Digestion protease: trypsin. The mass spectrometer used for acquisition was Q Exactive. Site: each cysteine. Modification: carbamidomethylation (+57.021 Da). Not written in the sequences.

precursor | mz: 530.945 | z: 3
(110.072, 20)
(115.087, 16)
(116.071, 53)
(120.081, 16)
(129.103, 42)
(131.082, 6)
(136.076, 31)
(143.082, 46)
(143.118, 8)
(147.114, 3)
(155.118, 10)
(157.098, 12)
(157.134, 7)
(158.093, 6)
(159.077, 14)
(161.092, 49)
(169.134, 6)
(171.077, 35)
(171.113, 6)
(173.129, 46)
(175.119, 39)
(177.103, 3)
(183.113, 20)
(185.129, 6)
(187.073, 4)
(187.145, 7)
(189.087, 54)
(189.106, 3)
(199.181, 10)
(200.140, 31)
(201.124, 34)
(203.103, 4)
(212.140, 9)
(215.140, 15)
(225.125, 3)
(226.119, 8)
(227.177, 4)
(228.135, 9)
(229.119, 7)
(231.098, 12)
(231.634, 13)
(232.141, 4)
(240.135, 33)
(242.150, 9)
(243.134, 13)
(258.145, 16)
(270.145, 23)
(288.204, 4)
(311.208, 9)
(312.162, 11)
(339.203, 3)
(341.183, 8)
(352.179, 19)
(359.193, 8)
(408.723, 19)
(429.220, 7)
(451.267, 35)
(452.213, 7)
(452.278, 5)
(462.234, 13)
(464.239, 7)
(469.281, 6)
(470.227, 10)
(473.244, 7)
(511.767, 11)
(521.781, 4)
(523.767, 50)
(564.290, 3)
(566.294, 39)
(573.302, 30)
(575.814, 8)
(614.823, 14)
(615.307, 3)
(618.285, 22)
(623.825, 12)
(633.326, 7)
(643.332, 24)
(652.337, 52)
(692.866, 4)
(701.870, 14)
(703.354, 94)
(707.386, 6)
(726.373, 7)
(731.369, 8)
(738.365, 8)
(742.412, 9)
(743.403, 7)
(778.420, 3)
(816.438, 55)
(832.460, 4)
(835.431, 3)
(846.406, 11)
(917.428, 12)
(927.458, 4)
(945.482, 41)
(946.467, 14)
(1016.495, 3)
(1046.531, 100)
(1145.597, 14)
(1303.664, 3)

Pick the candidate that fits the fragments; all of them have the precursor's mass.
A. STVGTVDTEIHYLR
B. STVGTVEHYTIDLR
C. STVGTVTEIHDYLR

STVGTVTEIHDYLR, choice C.

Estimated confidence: 99%
Fragment matches: imm(H) 110.072, internal VG-CO 129.103, internal GT-CO 131.082, imm(Y) 136.076, internal VG 157.098, y1-NH3 158.093, internal GT 159.077, a2 161.092, b2-H2O 171.077, internal TV-CO 173.129, y1 175.119, internal TV-H2O 183.113, b2 189.087, internal TV 201.124, internal TE-CO 203.103, internal EI-CO 215.140, internal EI-H2O 225.125, internal TE 231.098, internal TVG-H2O 240.135, internal EI 243.134, internal TVG 258.145, b3-H2O 270.145, y2 288.204, y5++ 352.179, internal TVGT 359.193, y6++ 408.723, y3 451.267, y7-H2O++ 464.239, y7++ 473.244, y8++ 523.767, y4 566.294, y9++ 573.302, y10-H2O++ 614.823, y10-NH3++ 615.307, y10++ 623.825, y11-H2O++ 643.332, y11++ 652.337, y12-H2O++ 692.866, y12++ 701.870, y5 703.354, y6 816.438, y7 945.482, y8 1046.531, y9 1145.597, y11 1303.664